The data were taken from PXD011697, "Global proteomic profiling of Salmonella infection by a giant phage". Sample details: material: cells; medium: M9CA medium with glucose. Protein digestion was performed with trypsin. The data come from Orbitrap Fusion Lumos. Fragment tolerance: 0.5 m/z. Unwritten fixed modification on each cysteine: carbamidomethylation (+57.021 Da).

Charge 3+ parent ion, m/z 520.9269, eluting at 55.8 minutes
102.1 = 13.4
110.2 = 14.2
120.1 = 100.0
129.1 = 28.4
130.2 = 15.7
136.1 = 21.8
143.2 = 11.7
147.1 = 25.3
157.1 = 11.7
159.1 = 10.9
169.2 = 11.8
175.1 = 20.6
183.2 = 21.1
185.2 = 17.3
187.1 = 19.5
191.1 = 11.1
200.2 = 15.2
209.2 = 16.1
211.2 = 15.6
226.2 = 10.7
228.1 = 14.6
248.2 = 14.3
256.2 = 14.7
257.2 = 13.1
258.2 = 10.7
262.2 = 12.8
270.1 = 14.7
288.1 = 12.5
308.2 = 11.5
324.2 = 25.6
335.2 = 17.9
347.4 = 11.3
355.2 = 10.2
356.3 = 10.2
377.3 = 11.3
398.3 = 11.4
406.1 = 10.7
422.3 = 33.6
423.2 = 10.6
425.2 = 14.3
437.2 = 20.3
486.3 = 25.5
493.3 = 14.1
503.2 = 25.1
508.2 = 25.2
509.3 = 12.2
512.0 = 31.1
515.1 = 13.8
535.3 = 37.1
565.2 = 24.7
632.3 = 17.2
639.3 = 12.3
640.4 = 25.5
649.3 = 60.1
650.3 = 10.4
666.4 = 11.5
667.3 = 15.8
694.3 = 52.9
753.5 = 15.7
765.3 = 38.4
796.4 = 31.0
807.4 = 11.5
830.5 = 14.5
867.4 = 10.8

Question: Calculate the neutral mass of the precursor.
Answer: 1559.759 Da [(m/z − 1.00728) × 3].

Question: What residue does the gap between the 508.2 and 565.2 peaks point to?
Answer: Measured gap 57.0 versus residue mass 57.0: a match to glycine (G).

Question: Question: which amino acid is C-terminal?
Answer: K, lysine.

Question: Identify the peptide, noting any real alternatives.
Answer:
- AHDIAGEAFNLSSTK | near certain

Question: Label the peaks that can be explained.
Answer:
| m/z | ion |
|---|---|
| 147.1 | y1 |
| 248.2 | y2 |
| 335.2 | y3 |
| 422.3 | y4 |
| 535.3 | y5 |
| 649.3 | y6 |
| 796.4 | y7 |
| 209.2 | b2 |
| 324.2 | b3 |
| 437.2 | b4 |
| 508.2 | b5 |
| 565.2 | b6 |
| 694.3 | b7 |
| 765.3 | b8 |
| 129.1 | y1-18 |
| 632.3 | y6-17 |
| 191.1 | b2-18 |
| 515.1 | precursor-18^3+ |
| 110.2 | imm(H) |
| 120.1 | imm(F) |
| 423.2 | y4 iso1 |
| 650.3 | y6 iso1 |